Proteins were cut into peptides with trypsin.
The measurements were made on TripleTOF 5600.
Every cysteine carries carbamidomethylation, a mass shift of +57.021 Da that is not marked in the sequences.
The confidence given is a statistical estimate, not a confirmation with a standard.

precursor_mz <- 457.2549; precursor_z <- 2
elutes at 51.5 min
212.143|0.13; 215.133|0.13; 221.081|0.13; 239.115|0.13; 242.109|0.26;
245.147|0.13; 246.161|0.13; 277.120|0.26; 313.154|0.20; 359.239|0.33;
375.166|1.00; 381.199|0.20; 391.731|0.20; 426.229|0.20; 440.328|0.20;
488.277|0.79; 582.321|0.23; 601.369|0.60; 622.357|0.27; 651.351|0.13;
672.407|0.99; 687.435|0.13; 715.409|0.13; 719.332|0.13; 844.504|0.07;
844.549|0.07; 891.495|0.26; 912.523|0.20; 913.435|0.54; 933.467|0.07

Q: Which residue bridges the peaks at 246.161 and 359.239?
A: The spacing comes out at 113.078. That corresponds to leucine or isoleucine (L/I), residue mass 113.084.

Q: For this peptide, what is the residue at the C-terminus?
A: R, arginine.

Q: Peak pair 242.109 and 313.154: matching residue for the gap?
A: For a gap of 71.045, the match is alanine (A), with residue mass 71.037.

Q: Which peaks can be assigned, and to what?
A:
242.109	b2
246.161	y2
313.154	b3
359.239	y3
391.731	y7-H2O++
426.229	b4
488.277	y4
601.369	y5
672.407	y6

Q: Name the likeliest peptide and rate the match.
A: [Acetyl]-AQALEIAR, highly likely, 90%

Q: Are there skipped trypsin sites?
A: None present.

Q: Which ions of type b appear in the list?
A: b2, b3 and b4.